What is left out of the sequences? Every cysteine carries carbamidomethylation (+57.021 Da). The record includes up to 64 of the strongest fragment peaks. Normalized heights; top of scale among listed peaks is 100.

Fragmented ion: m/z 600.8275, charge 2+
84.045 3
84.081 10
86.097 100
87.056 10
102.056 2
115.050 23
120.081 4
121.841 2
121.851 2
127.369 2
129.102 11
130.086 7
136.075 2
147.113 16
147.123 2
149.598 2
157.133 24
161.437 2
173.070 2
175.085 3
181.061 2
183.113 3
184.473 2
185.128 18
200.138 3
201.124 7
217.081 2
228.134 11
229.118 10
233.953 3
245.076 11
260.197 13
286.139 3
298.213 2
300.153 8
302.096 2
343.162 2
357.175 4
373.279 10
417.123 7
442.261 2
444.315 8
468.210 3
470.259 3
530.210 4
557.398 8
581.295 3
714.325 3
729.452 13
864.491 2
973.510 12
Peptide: [+43.0058]-ALDEGDIALLK
ID confidence: 99%
Competing matches: none
Modifications: carbamylation on the N-terminus | Formula: C52H89N13O19 | Cleavages seen: 9 of 10 | From protein: 26S proteasome regulatory subunit 7 (PSMC2, P35998) | Residues: 24-34 | Species: Homo sapiens | Measured neutral mass: 1199.640 Da
Fragment annotation: 86.097 is L/I immonium, 157.133 is int. IA-CO, 115.050 is b1, 185.128 is int. IA, 147.113 is y1, 260.197 is y2, 729.452 is y7, 973.510 is y9, 245.076 is int. DE, 129.102 is y1-H2O, 228.134 is b2, 229.118 is int. LD, 84.081 is K-NH3 immonium, 87.056 is a1, 373.279 is y3, 557.398 is y5, 300.153 is int. DIA, 444.315 is y4, 130.086 is y1-NH3, 417.123 is int. DEGD, 201.124 is int. LD-CO, 357.175 is int. GDIA, 286.139 is int. GDI, 84.045 is E-H2O immonium, 200.138 is a2, 217.081 is int. DE-CO, 302.096 is int. DEG, 298.213 is int. IAL, 343.162 is b3, 102.056 is E immonium

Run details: Sample: Homo sapiens. Sample conditions: material: lung tissue; clinical group: lung squamous cell carcinoma tumor; method: label-free LC-MS/MS, Q Exactive, basic reversed-phase fractionation; fraction: bRPLC fraction 07. Peptides were generated by digestion with trypsin. Ion dissociation was performed by HCD.